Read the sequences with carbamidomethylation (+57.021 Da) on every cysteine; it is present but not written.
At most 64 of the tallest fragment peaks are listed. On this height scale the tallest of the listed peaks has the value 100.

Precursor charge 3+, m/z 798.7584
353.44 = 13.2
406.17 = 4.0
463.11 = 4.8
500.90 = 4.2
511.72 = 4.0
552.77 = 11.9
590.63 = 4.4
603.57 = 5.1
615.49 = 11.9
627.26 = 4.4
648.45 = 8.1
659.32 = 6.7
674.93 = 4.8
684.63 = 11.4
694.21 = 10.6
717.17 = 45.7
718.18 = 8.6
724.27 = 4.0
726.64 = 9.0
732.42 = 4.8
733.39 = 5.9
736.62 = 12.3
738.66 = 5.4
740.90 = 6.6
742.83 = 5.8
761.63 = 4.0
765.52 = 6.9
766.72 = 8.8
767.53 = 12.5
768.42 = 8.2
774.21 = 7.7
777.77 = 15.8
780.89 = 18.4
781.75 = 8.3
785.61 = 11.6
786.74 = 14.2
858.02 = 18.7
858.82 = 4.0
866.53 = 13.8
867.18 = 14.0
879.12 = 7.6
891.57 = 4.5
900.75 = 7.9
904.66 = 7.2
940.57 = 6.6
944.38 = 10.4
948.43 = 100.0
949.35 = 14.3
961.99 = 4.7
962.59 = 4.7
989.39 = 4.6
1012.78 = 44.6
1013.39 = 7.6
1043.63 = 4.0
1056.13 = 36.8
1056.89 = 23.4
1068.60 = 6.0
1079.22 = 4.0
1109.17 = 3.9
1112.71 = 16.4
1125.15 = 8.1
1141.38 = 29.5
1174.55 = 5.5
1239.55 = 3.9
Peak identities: y16^2 948.43, y12^2 717.17, y17^2 1012.78, y18^2 1056.13, y20^2 1141.38, y19^2 1112.71, y15^2 866.53, y7-H2O 767.53, y5 615.49, y7 785.61, b9-H2O 944.38, y13^2 766.72, b9 962.59
Plausible peptides: {"LGLSEYEAVKEM(ox)QDGILELIK": "secure, 99%"}
Elemental formula: C106H176N24O36S
Calculated monoisotopic mass: 2393.2400 Da
Error: +5.6 ppm
Cleavages seen: 10 of 20
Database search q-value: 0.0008

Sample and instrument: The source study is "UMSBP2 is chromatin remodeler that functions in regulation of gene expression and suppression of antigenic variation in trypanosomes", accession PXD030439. organism=Trypanosoma brucei. Recorded for this sample: material: cell lysate; treatment: affinity pull-down with TbUMSBP2 bait; extract: high-salt eluate, SDS-PAGE gel band, tryptic digest. Proteins were cut into peptides with trypsin. Recorded with CID fragmentation (instrument: LTQ Orbitrap). Fragment m/z values are accurate only to about 0.5.